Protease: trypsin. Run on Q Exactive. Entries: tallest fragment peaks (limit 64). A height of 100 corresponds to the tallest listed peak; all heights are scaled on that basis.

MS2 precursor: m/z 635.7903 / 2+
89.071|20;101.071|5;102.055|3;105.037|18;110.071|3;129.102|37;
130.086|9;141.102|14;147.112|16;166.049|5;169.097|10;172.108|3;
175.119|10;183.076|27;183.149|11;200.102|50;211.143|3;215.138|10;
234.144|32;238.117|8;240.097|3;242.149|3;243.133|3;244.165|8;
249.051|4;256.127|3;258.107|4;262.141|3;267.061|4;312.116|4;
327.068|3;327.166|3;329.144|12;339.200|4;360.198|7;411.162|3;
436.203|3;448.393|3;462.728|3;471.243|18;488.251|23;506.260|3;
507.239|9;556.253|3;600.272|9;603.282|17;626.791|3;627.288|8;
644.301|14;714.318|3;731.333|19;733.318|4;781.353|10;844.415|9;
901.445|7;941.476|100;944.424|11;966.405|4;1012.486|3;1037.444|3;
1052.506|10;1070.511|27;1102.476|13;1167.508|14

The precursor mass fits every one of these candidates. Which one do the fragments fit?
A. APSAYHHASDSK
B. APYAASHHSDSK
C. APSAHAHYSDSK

Select A (APSAYHHASDSK).

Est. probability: 0.90
Fragment ions:
  110.071 immonium H
  129.102 y1-H2O
  130.086 y1-NH3
  141.102 a2
  147.112 y1
  169.097 b2
  234.144 y2
  238.117 b3-H2O
  256.127 b3
  327.166 b4
  411.162 internal-HASD
  436.203 y4
  507.239 y5
  556.253 internal-PSAYH
  600.272 y11²⁺
  626.791 precursor-H2O²⁺
  627.288 b6
  644.301 y6
  781.353 y7
  944.424 y8
  1037.444 b10
  1102.476 y10
Probably co-isolated: AQEPLQDQGQR, 2+, precursor 635.31. Ions: y1 175.119, b2 200.102, b3 329.144, y3 360.198, y5 603.282, y8 941.476